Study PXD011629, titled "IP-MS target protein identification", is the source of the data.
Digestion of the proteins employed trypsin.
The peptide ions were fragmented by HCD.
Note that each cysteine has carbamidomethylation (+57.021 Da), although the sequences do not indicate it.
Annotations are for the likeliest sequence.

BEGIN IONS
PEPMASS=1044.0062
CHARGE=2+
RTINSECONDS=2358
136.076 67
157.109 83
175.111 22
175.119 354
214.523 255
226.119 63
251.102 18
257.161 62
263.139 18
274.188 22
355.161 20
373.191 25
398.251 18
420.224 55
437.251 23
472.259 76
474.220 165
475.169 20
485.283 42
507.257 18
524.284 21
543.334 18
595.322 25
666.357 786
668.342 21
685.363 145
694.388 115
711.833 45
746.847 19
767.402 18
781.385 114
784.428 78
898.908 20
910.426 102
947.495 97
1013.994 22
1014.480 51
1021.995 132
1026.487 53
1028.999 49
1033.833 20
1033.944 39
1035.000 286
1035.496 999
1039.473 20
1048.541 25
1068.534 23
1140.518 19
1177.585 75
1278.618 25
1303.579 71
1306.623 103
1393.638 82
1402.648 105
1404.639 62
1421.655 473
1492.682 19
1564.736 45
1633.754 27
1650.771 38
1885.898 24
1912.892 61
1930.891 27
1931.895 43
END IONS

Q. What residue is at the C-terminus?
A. R = arginine.

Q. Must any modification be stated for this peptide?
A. No modification to report.

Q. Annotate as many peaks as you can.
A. 1035.496 = precursor-17^2+ | 666.357 = y6 | 1421.655 = b13 | 175.119 = y1 | 1035.000 = precursor-18^2+ | 685.363 = b7 | 781.385 = y7 | 1402.648 = y12 | 1306.623 = b12 | 910.426 = y8 | 947.495 = b9 | 157.109 = y1-18 | 784.428 = b8 | 1177.585 = b11 | 1303.579 = y11 | 136.076 = immonium Y | 1404.639 = b13-17 | 257.161 = y2-17 | 1912.892 = b18 | 420.224 = y3-17 | 1931.895 = y18 isotope | 485.283 = b5 | 1650.771 = b16 | 1930.891 = y18 | 1048.541 = b10 | 595.322 = y5 | 437.251 = y3 | 274.188 = y2 | 524.284 = y4 | 668.342 = b7-17 | 898.908 = b17-17^2+ | 1039.473 = y9 | 475.169 = internal-TEED | 1140.518 = y10 | 746.847 = b14^2+ | 1492.682 = b14 | 251.102 = internal-SY | 507.257 = y4-17 | 398.251 = b4 | 263.139 = internal-VY | 767.402 = b8-17

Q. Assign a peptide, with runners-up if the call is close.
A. RGAISAEVYTEEDAASYVR
Probability correct: 99%